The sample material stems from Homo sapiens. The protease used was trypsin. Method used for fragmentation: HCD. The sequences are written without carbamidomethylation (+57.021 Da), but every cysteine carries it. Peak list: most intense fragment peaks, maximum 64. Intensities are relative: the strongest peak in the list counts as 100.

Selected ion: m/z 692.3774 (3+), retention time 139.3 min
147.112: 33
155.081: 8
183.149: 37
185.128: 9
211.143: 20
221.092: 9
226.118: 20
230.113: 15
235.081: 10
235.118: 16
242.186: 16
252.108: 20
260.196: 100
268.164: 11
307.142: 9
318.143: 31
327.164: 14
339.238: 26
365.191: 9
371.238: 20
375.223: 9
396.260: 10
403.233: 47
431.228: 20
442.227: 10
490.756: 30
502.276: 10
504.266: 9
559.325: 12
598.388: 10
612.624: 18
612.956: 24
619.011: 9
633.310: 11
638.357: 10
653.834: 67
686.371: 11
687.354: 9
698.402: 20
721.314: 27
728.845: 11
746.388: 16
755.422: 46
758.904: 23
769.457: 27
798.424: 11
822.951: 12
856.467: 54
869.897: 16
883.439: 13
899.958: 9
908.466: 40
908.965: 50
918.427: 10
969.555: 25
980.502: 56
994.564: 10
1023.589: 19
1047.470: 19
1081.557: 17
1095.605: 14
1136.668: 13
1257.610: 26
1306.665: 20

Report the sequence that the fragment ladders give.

With m/z 692.3774 and charge 3+, the precursor has a neutral mass of 2074.110 Da.

Stepping through the y ions from the C-terminus, beginning from water plus a proton (19.018):
y1 147.112: +128.094 = K
y2 260.196: +113.084 = L/I
y3 375.223: +115.027 = D
y4 504.266: +129.043 = E
y5 633.310: +129.044 = E
y6 746.388: +113.078 = L/I
y7 883.439: +137.051 = H
y8 980.502: +97.063 = P
y9 1081.557: +101.055 = T
y11 1306.665: +225.108 = possibly P + Q (order not shown)
Step from the final y ion to the whole peptide (MH+): 768.45 = an unresolved gap

Series: b; read from: N-terminus; start: a proton (1.007):
b2 221.092: +220.085 = possibly G + Y (order not shown)
b3 318.143: +97.051 = P
b4 431.228: +113.085 = L/I
b5 559.325: +128.097 = K
b7 769.457: +210.132 = possibly L/I + P (order not shown)
b9 994.564: +225.107 = possibly P + Q (order not shown)
b10 1095.605: +101.041 = T

The steps fix [gap 220.085]PLK[gap 210.132][gap 225.107]TPHLEEDLK, where a mass stands for residues that they leave open. Read L as L or I.

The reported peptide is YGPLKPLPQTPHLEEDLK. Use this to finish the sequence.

- YG: calculated 220.085, observed 220.085
- PL: calculated 210.137, observed 210.132
- PQ: calculated 225.111, observed 225.107
Calculated mass 2074.110 Da; observed 2074.110 Da.

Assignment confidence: near certain
Matched peaks: 147.112 -> y1, 155.081 -> internal-GP, 183.149 -> internal-PL-CO, 211.143 -> internal-PL, 221.092 -> b2, 226.118 -> internal-PQ, 230.113 -> internal-QT, 235.118 -> internal-PH, 242.186 -> y2-H2O, 260.196 -> y2, 268.164 -> internal-GPL, 318.143 -> b3, 327.164 -> internal-PQT, 339.238 -> internal-PLK, 365.191 -> y6-NH3^2, 375.223 -> y3, 396.260 -> internal-GPLK, 403.233 -> a4, 431.228 -> b4, 442.227 -> y7^2, 490.756 -> y8^2, 504.266 -> y4, 559.325 -> b5, 619.011 -> y16^3, 633.310 -> y5, 638.357 -> b6-H2O, 653.834 -> y11^2, 686.371 -> precursor-H2O^3, 721.314 -> internal-PHLEED, 746.388 -> y6, 758.904 -> y13^2, 769.457 -> b7, 822.951 -> y14^2, 883.439 -> y7, 899.958 -> b16-NH3^2, 908.466 -> b16^2, 908.965 -> b16^2 iso1, 980.502 -> y8, 994.564 -> b9, 1081.557 -> y9, 1095.605 -> b10, 1306.665 -> y11